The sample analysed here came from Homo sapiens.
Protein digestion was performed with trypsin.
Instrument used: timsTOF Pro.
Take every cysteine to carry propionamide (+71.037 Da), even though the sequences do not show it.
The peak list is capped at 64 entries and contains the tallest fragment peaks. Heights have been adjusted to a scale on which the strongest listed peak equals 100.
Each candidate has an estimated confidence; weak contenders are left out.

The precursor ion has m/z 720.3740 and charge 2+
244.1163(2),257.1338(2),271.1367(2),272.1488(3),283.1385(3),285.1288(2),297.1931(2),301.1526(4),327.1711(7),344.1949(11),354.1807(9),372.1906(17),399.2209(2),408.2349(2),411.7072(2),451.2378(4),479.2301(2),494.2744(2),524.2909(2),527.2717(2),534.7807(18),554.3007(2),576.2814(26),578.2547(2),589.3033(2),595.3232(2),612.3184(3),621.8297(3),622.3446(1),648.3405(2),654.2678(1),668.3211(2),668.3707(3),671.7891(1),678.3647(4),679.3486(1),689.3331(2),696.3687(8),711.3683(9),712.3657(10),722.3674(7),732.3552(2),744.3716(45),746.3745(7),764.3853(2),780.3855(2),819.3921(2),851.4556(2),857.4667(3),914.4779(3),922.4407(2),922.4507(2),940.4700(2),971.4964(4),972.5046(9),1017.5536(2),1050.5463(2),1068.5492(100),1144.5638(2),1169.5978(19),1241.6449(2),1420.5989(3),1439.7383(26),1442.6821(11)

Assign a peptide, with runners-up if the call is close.
GAAATPGGLPAPCASK
Confidence: confident, 99%

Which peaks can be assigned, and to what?
ion	m/z
b4	271.1367
a5	344.1949
b5-H2O	354.1807
b5	372.1906
b6-H2O	451.2378
y4	479.2301
y11 2+	534.7807
y5	576.2814
y13-NH3 2+	612.3184
a9	668.3707
b9-H2O	678.3647
b9	696.3687
parent-H2O 2+	711.3683
y7	744.3716
y8	857.4667
y9	914.4779
y10	971.4964
y11-H2O	1050.5463
y11	1068.5492
y12	1169.5978
parent	1439.7383

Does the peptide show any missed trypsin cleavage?
There are none.

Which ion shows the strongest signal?
The ion y11 accounts for m/z 1068.5492: the last 11 residues (PGGLPAPCASK), charge 1+.

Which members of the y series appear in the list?
y4, y5, y7, y8, y9, y10, y11 and y12.